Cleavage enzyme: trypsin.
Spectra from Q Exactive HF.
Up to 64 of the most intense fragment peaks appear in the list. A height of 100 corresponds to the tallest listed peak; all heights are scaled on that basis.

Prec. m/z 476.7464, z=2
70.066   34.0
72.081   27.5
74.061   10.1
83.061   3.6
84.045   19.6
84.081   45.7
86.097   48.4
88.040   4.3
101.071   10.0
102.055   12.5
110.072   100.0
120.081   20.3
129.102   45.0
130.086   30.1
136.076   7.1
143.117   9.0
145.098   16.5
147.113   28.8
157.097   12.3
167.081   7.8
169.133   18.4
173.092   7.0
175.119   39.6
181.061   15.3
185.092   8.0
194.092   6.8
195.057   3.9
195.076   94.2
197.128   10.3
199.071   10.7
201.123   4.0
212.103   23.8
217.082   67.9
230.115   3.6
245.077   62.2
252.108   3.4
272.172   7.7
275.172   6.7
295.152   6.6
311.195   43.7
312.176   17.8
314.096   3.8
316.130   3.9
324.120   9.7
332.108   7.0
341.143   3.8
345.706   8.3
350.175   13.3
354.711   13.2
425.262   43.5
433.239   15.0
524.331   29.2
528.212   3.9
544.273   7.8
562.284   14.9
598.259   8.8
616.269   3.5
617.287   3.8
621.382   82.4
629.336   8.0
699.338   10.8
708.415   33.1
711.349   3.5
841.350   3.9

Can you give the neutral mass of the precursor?
Take the m/z, subtract 1.00728, multiply what remains by 2, and you get 951.478 Da.

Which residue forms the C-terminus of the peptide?
Arginine, symbol R.

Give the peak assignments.
imm. P: 70.066
imm. V: 72.081
imm. E-H2O: 84.045
imm. L/I: 86.097
a1+: 88.040
imm. E: 102.055
imm. H: 110.072
int SP-CO: 157.097
int SP-H2O: 167.081
int PV-CO: 169.133
y1+: 175.119
int SP: 185.092
int PV: 197.128
a2+: 217.082
b2+: 245.077
y2-NH3+: 295.152
y5++: 311.195
y2+: 312.176
b3-H2O+: 314.096
b3+: 332.108
y6-H2O++: 345.706
y6++: 354.711
y3+: 425.262
y4+: 524.331
y5+: 621.382
y6+: 708.415

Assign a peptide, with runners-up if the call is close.
DESPVIHR
How sure: 0.99
Alternatives: none found